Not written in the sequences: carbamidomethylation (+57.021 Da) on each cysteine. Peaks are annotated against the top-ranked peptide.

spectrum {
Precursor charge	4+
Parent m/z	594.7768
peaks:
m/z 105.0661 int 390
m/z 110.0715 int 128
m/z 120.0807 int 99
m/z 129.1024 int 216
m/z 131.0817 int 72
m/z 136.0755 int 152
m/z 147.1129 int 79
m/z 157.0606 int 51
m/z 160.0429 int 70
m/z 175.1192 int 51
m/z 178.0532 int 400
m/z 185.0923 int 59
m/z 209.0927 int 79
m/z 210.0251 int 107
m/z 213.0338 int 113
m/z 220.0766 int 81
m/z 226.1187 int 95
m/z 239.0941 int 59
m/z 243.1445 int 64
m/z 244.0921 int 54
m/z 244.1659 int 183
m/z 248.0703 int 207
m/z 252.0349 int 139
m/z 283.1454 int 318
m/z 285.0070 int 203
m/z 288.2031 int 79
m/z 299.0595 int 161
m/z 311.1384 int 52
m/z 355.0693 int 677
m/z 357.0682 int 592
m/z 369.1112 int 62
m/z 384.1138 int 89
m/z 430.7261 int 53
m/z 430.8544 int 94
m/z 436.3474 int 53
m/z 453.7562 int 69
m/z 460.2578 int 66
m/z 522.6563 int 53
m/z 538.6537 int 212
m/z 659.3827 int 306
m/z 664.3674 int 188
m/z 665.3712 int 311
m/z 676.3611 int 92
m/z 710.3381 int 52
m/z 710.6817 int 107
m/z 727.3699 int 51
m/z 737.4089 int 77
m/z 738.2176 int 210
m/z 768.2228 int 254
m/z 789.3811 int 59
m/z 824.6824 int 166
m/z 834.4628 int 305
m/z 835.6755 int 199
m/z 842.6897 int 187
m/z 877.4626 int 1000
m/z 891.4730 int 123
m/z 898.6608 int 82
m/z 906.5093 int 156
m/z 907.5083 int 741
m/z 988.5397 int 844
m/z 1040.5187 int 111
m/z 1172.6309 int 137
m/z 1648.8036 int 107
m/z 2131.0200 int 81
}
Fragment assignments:
988.5397 y9
834.4628 y7
129.1024 y1-H2O
248.0703 b2
244.1659 y2
1172.6309 y11
110.0715 imm(H)
891.4730 y8
1648.8036 y17
220.0766 a2
147.1129 y1
737.4089 y6
789.3811 y16 2+
710.3381 y22 3+
Leading candidate: SCSQAGHAGSSSSPSPGPPMKHPK [90%]
Modifications: only the fixed ones
Chemical formula: C97H154N32O34S2
Mass error: +1.4 ppm
Intensity explained: 22%
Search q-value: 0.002
Organism: Mus musculus
Neutral mass: 2375.078 Da

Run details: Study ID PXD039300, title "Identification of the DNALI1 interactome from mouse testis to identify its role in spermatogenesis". The sample was sourced from Mus musculus. Proteolysis was carried out with trypsin. Charge deconvolution was applied to those fragments whose charge was readable.